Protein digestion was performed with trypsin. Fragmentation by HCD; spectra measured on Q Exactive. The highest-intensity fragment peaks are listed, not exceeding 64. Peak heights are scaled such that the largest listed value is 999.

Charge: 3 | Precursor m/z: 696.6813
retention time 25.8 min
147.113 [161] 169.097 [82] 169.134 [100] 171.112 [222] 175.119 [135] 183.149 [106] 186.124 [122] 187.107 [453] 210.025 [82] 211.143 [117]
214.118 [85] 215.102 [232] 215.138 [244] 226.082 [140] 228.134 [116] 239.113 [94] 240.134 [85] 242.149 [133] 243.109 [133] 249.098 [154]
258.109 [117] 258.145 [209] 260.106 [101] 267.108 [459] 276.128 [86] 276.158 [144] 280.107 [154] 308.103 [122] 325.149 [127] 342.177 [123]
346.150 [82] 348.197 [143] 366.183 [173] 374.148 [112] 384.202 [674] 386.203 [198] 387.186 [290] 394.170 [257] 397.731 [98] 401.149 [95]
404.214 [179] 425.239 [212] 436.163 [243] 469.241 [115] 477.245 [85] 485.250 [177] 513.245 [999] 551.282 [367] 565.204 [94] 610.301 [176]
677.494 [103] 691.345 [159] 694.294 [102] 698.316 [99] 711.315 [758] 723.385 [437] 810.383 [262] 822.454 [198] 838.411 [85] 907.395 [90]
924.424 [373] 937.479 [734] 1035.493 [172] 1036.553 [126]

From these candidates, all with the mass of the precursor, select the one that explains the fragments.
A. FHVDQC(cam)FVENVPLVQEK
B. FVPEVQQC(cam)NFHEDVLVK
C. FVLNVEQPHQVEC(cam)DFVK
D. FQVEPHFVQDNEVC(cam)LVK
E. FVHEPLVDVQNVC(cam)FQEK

The answer is E.

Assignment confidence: 99%
Fragment ions: 147.113 y1, 183.149 internal PL-CO, 186.124 internal NV-CO, 187.107 internal VD-CO, 211.143 internal PL, 214.118 internal NV, 215.102 internal VD, 228.134 internal VQ, 239.113 internal HE-CO, 243.109 internal QN, 249.098 internal HE-H2O, 258.109 internal QE, 258.145 y2-H2O, 260.106 internal VC(cam), 267.108 internal HE, 276.158 y2, 342.177 internal VQN, 374.148 internal NVC(cam), 384.202 b3, 386.203 y3-H2O, 387.186 y3-NH3, 404.214 y3, 425.239 internal PLVD, 436.163 internal C(cam)FQ, 469.241 b8 2+, 477.245 internal HEPL, 485.250 a4, 513.245 b4, 551.282 y4, 565.204 internal C(cam)FQE, 610.301 b5, 694.294 y5-NH3, 711.315 y5, 723.385 b6, 810.383 y6, 822.454 b7, 907.395 y7-NH3, 924.424 y7, 937.479 b8, 1036.553 b9